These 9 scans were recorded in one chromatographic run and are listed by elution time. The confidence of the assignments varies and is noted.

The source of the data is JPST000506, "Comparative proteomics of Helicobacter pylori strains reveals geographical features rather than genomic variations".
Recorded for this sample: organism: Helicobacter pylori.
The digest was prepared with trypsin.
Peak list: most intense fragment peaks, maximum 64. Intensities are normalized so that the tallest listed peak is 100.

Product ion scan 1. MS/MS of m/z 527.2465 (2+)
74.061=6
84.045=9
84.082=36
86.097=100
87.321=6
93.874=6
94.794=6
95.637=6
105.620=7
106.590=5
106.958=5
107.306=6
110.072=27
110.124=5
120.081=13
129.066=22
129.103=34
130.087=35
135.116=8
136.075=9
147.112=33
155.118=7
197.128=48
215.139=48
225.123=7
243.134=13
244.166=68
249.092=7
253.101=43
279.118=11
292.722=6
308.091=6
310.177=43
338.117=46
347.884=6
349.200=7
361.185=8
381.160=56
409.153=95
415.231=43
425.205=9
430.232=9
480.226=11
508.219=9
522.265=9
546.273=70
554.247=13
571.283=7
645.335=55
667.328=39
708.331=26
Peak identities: no assignments
Top hit: no peptide assigned

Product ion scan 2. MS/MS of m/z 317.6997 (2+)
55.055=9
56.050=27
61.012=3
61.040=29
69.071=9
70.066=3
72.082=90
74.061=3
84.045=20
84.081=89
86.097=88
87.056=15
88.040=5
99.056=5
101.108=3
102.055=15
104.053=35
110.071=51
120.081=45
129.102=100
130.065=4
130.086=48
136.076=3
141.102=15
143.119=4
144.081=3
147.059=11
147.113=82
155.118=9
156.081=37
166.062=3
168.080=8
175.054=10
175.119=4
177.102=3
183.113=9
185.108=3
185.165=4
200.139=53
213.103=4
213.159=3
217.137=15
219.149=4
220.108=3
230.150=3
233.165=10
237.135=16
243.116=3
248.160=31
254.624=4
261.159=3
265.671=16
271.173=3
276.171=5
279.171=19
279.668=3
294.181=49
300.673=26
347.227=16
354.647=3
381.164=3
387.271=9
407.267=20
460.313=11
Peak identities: no assignments
Top hit: none found

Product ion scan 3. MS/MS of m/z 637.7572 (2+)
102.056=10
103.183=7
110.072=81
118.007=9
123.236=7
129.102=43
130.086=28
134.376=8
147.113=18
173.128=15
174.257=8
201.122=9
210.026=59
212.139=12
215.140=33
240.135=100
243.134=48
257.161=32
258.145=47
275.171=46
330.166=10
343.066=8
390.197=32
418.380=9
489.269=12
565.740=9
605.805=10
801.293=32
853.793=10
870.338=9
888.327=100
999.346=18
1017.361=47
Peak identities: no assignments
Top hit: no peptide assigned

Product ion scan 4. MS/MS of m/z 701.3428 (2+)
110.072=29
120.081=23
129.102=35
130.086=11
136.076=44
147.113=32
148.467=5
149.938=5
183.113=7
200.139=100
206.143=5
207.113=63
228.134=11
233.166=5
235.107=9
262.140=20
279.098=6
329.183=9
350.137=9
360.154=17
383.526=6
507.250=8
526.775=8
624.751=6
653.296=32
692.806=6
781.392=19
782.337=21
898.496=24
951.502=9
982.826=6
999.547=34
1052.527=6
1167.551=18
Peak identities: 147.113 (y1 +K); 262.140 (y2 +D); 653.296 (y5 +PYM); 781.392 (y6 +K); 951.502 (y8 +GI); 526.775 (y9(2+) +T); 235.107 (b2 +AY); 350.137 (b3 +D); 129.102 (y1-18); 130.086 (y1-17); 207.113 (a2); 279.098 (internal YD); 136.076 (imm(Y))
Top hit: AYDTGIKPYMDK (95%)

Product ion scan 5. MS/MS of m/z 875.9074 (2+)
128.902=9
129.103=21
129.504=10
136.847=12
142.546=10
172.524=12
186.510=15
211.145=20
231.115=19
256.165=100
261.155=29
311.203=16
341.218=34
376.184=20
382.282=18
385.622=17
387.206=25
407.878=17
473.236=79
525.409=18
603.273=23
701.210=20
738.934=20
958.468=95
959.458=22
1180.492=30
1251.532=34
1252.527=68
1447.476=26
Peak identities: 261.155 (y2 +NK); 376.184 (y3 +D); 473.236 (y4 +P); 1180.492 (y10); 1251.532 (y11 +A); 256.165 (b3 +GVV); 387.206 (b4 +M); 129.103 (a2); 231.115 (internal VM)
Top hit: GVVMIASNYNDNPDNK (90%)

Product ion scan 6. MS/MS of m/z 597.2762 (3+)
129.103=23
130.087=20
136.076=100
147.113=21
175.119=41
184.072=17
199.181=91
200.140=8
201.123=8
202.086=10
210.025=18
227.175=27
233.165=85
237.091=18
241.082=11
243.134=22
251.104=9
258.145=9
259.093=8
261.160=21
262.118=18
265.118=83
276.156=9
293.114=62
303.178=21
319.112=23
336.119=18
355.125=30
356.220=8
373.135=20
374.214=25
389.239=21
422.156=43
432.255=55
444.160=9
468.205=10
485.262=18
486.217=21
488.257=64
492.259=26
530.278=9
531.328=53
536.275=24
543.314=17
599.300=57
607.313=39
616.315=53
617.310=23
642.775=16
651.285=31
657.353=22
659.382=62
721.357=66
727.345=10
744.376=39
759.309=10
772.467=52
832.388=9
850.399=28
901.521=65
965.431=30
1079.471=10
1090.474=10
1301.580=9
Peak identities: no assignments
Top hit: unidentified

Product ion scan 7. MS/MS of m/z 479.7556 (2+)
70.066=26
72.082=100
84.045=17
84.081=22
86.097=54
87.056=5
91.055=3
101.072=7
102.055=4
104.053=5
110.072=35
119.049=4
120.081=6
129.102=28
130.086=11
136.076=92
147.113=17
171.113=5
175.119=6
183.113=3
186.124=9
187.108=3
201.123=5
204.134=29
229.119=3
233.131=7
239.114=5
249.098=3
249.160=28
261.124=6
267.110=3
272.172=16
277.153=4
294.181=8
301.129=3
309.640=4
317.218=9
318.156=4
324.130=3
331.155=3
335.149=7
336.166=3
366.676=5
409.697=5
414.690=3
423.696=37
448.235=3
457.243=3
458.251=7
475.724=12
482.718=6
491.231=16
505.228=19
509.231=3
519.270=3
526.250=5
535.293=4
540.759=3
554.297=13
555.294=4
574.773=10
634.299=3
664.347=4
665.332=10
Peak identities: 147.113 (y1 +K); 294.181 (y2 +F); 457.243 (y3 +Y); 554.297 (y4 +P); 277.153 (b2 +YL); 665.332 (b5 +QPY); 129.102 (y1-18); 130.086 (y1-17); 249.160 (a2); 70.066 (imm(P)); 84.045 (imm(Q-17)); 84.081 (imm(K-17)); 86.097 (imm(L/I)); 101.072 (imm(Q)); 120.081 (imm(F)); 136.076 (imm(Y))
Top hit: YLQPYFK (70%)
Likely also present: EHGLEGVSGLHFHTHC[Carbamidomethyl]EQNADALC[Carbamidomethyl]R [z=6] - 175.119 (y1); 267.110 (b2); 324.130 (b3); 335.149 (y2); 448.235 (y3); 519.270 (y4); 634.299 (y5)

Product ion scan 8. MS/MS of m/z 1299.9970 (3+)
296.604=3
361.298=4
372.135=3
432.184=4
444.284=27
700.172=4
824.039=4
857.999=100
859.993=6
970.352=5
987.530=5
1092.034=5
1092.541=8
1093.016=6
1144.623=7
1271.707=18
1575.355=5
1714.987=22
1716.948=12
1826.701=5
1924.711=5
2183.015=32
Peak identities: no assignments
Top hit: no peptide assigned

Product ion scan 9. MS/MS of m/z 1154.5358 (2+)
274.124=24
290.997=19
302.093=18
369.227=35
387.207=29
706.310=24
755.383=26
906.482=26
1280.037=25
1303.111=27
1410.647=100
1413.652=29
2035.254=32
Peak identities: 369.227 (y3 +PPR); 755.383 (y7); 274.124 (b2 +C[Carbamidomethyl]L); 387.207 (b3 +L)
Top hit: C[Carbamidomethyl]LLYAGGYPKGNSGDTGNNPPR (60%)